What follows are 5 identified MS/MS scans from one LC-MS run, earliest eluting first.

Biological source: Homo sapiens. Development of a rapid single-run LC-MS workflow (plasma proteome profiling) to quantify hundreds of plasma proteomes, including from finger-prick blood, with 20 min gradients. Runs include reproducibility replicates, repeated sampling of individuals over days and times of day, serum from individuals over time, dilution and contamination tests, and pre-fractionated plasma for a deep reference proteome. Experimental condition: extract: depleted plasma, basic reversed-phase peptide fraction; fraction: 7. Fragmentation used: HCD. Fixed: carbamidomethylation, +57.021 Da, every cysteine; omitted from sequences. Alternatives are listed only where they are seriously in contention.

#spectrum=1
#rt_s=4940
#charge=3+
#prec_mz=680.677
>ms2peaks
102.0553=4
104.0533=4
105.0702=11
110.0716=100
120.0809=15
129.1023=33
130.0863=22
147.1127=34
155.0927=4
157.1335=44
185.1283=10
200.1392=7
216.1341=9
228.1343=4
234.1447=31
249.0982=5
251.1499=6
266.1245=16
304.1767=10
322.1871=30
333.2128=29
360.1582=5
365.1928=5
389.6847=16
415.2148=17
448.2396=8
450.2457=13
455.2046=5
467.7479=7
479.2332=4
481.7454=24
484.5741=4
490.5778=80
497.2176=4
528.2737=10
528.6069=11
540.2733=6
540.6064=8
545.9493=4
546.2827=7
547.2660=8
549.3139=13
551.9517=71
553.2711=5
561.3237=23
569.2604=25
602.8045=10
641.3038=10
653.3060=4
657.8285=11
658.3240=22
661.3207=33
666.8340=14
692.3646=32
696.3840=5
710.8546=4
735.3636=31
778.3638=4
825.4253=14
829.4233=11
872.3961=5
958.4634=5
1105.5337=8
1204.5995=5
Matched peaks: 147.1127 [y1+]; 234.1447 [y2+]; 333.2128 [y3+]; 448.2396 [y4+]; 561.3237 [y5+]; 692.3646 [y6+]; 829.4233 [y7+]; 415.2148 [y7++]; 958.4634 [y8+]; 1105.5337 [y9+]; 553.2711 [y9++]; 1204.5995 [y10+]; 602.8045 [y10++]; 666.8340 [y11++]; 735.3636 [y12++]; 551.9517 [y14+++]; 129.1023 [y1-H2O+]; 130.0863 [y1-NH3+]; 216.1341 [y2-H2O+]; 657.8285 [y11-H2O++]; 658.3240 [y11-NH3++]; 157.1335 [internal-AL-CO]; 185.1283 [internal-AL]; 200.1392 [internal-KA]; 228.1343 [internal-QV]; 251.1499 [internal-LH]; 266.1245 [internal-HQ]; 322.1871 [internal-ALH]; 360.1582 [internal-MLD]; 365.1928 [internal-HQV]; 450.2457 [internal-ALHQ]; 497.2176 [internal-HMLD]; 102.0553 [Imm-E]; 104.0533 [Imm-M]; 110.0716 [Imm-H]; 120.0809 [Imm-F]
ID: (ac)-DTKALHQVFEHMLDVSK - 0.99
Mods: acetylation on the N-terminus; Organism: Homo sapiens; Neutral mass: 2039.009 Da

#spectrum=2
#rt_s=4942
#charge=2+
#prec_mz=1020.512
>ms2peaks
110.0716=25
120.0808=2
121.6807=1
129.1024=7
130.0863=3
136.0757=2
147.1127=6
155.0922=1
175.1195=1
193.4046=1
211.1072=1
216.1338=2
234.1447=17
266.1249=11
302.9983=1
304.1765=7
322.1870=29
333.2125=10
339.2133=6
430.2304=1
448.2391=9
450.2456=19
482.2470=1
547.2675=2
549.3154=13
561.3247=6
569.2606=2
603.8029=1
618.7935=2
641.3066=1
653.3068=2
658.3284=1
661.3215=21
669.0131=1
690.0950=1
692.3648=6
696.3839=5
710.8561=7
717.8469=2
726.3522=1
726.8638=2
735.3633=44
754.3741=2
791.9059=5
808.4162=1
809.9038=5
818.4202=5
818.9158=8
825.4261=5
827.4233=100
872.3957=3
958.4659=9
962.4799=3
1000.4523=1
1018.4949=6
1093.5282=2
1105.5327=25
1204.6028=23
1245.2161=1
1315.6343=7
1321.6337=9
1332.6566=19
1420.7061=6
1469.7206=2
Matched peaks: 147.1127 [y1+]; 234.1447 [y2+]; 333.2125 [y3+]; 448.2391 [y4+]; 561.3247 [y5+]; 692.3648 [y6+]; 958.4659 [y8+]; 1105.5327 [y9+]; 1204.6028 [y10+]; 1332.6566 [y11+]; 1469.7206 [y12+]; 735.3633 [y12++]; 791.9059 [y13++]; 827.4233 [y14++]; 129.1024 [y1-H2O+]; 130.0863 [y1-NH3+]; 216.1338 [y2-H2O+]; 430.2304 [y4-H2O+]; 1315.6343 [y11-NH3+]; 726.3522 [y12-H2O++]; 818.9158 [y14-NH3++]; 818.4202 [b7-H2O+]; 266.1249 [internal-HQ]; 322.1870 [internal-ALH]; 450.2456 [internal-ALHQ]; 110.0716 [Imm-H]; 120.0808 [Imm-F]
ID: (ac)-DTKALHQVFEHMLDVSK - 0.99
Mods: acetylation on the N-terminus; Organism: Homo sapiens; Neutral mass: 2039.009 Da

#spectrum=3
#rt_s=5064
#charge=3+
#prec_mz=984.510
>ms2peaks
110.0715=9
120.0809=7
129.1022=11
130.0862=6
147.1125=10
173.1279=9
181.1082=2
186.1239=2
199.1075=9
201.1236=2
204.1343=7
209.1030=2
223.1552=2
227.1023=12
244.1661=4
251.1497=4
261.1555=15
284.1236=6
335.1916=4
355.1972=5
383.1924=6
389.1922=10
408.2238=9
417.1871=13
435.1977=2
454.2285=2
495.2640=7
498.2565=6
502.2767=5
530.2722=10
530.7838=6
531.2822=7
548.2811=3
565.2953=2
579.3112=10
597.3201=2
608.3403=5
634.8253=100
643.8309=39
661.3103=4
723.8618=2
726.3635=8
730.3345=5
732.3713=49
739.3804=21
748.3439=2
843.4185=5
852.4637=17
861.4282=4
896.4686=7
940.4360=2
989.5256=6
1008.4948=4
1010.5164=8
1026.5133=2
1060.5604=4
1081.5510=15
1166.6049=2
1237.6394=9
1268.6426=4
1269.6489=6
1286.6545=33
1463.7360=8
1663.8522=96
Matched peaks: 147.1125 [y1+]; 204.1343 [y2+]; 261.1555 [y3+]; 408.2238 [y4+]; 608.3403 [y6+]; 739.3804 [y7+]; 852.4637 [y8+]; 989.5256 [y9+]; 495.2640 [y9++]; 1060.5604 [y10+]; 530.7838 [y10++]; 579.3112 [y11++]; 1286.6545 [y12+]; 643.8309 [y12++]; 129.1022 [y1-H2O+]; 130.0862 [y1-NH3+]; 186.1239 [y2-H2O+]; 1268.6426 [y12-H2O+]; 634.8253 [y12-H2O++]; 1463.7360 [b14-NH3+]; 732.3713 [b14-NH3++]; 173.1279 [internal-SL-CO]; 181.1082 [internal-AH-CO]; 199.1075 [internal-TP]; 201.1236 [internal-SL]; 209.1030 [internal-AH]; 223.1552 [internal-HL-CO]; 227.1023 [internal-EP]; 251.1497 [internal-HL]; 355.1972 [internal-KEP]; 435.1977 [internal-EPAH]; 110.0715 [Imm-H]; 120.0809 [Imm-F]; 531.2822 [y10++ iso1]; 1269.6489 [y12-H2O+ iso1]
ID: EELGGTPVQSRVVQGKEPAHLMSLFGGK - 0.90
Mods: none; Organism: Homo sapiens; Neutral mass: 2950.508 Da

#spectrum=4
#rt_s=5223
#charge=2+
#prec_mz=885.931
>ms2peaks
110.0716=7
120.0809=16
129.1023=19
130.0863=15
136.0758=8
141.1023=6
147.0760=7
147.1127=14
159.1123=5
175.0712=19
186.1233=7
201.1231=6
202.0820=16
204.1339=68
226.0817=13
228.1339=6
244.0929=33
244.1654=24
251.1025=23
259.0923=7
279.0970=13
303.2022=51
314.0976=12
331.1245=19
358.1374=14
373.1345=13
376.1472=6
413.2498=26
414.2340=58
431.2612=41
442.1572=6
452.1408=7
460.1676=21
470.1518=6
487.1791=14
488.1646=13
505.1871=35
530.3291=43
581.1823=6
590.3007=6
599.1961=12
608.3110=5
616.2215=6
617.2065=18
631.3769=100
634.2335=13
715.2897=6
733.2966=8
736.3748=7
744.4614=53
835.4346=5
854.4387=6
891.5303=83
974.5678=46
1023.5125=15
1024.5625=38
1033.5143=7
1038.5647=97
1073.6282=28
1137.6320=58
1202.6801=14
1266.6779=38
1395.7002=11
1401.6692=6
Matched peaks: 204.1339 [y2+]; 303.2022 [y3+]; 431.2612 [y4+]; 530.3291 [y5+]; 631.3769 [y6+]; 744.4614 [y7+]; 891.5303 [y8+]; 1038.5647 [y9+]; 1137.6320 [y10+]; 1266.6779 [y11+]; 175.0712 [b2+]; 376.1472 [b4+]; 505.1871 [b5+]; 634.2335 [b6+]; 733.2966 [b7+]; 186.1233 [y2-H2O+]; 413.2498 [y4-H2O+]; 414.2340 [y4-NH3+]; 974.5678 [y9-CH4SO+]; 1073.6282 [y10-CH4SO+]; 1202.6801 [y11-CH4SO+]; 244.0929 [b3-H2O+]; 358.1374 [b4-H2O+]; 487.1791 [b5-H2O+]; 488.1646 [b5-NH3+]; 616.2215 [b6-H2O+]; 617.2065 [b6-NH3+]; 715.2897 [b7-H2O+]; 147.0760 [a2+]; 201.1231 [internal-TV]; 202.0820 [internal-SN]; 228.1339 [internal-VQ]; 259.0923 [internal-EE]; 331.1245 [internal-SNE]; 373.1345 [internal-NEE]; 460.1676 [internal-SNEE]; 120.0809 [Imm-F]
ID: SSSNEEVM(ox)FLTVQVKG - 0.99
Mods: oxidation on M8; Organism: Homo sapiens; Neutral mass: 1769.847 Da

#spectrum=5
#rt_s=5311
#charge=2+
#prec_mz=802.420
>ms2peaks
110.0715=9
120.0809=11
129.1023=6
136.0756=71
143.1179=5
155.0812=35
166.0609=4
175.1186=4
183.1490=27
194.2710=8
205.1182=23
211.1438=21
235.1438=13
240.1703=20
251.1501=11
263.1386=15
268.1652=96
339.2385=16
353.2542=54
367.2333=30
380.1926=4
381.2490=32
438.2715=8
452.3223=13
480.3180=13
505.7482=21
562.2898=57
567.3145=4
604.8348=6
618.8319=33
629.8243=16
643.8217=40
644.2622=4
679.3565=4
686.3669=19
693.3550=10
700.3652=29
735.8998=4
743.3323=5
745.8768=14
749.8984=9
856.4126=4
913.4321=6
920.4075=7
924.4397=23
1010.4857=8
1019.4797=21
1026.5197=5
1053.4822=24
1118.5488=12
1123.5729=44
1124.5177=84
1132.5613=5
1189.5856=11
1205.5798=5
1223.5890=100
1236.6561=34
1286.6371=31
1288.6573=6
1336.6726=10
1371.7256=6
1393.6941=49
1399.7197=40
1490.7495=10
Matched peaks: 205.1182 [y2+]; 924.4397 [y8+]; 1053.4822 [y9+]; 1124.5177 [y10+]; 1223.5890 [y11+]; 1336.6726 [y12+]; 1393.6941 [y13+]; 1490.7495 [y14+]; 745.8768 [y14++]; 211.1438 [b2+]; 268.1652 [b3+]; 381.2490 [b4+]; 480.3180 [b5+]; 1123.5729 [b11+]; 562.2898 [b11++]; 1236.6561 [b12+]; 618.8319 [b12++]; 1399.7197 [b13+]; 700.3652 [b13++]; 749.8984 [b14++]; 1205.5798 [y11-H2O+]; 183.1490 [a2+]; 240.1703 [a3+]; 353.2542 [a4+]; 452.3223 [a5+]; 1371.7256 [a13+]; 155.0812 [internal-PG]; 235.1438 [internal-YV-CO]; 263.1386 [internal-YV]; 367.2333 [internal-PGIV]; 438.2715 [internal-PGIVA]; 567.3145 [internal-PGIVAE]; 136.0756 [Imm-Y]
ID: LPGIVAEGRDDLYVS - 0.99
Mods: none; Organism: Homo sapiens; Neutral mass: 1602.825 Da